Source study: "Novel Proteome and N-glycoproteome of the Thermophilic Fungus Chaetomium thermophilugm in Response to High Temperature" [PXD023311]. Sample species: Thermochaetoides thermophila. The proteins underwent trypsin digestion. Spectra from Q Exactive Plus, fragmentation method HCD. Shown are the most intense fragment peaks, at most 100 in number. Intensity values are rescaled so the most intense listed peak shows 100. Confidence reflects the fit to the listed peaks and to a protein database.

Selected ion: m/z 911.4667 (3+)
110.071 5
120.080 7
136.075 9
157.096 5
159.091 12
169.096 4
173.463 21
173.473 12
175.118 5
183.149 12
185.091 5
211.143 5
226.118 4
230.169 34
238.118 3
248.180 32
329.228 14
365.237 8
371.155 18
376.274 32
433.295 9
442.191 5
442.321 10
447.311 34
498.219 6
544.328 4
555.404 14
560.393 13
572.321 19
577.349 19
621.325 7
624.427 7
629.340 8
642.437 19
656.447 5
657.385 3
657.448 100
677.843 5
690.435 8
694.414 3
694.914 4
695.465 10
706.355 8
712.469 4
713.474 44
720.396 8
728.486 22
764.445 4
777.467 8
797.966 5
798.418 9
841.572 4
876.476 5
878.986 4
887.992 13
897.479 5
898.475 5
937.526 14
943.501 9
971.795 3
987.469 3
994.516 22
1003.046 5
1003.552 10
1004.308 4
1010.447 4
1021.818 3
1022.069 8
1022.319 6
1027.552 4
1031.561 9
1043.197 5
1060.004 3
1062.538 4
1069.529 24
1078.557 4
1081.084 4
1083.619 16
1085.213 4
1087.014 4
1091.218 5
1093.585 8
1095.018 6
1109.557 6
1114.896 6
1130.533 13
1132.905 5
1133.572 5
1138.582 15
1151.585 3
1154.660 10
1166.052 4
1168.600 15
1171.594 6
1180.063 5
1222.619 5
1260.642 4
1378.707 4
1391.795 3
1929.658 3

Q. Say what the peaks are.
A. 376.274: y1, 433.295: y2, 577.349: y4, 690.435: y5, 777.467: y6, 994.516: y8, 1093.585: y9, 1222.619: y10, 1378.707: y12, 572.321: b4, 798.418: b6, 897.479: b7, 1069.529: b9, 1168.600: b10, 544.328: a4, 159.091: immonium W, 230.169: tag ion, 898.475: b7 iso1

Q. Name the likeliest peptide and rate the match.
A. (+229.16)-GEGVPEVGDVWGVEVGC(+57.02)SLGSGK(+229.16) (confidence 0.99)

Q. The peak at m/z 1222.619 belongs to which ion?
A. The signal at m/z 1222.619 corresponds to y10, namely the last 10 residues (EVGCSLGSGK), charge 1+.

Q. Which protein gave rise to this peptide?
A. Putative curved DNA-binding protein (CTHT_0023380, G0S4S7, Chaetomium thermophilum), residues 233 to 255.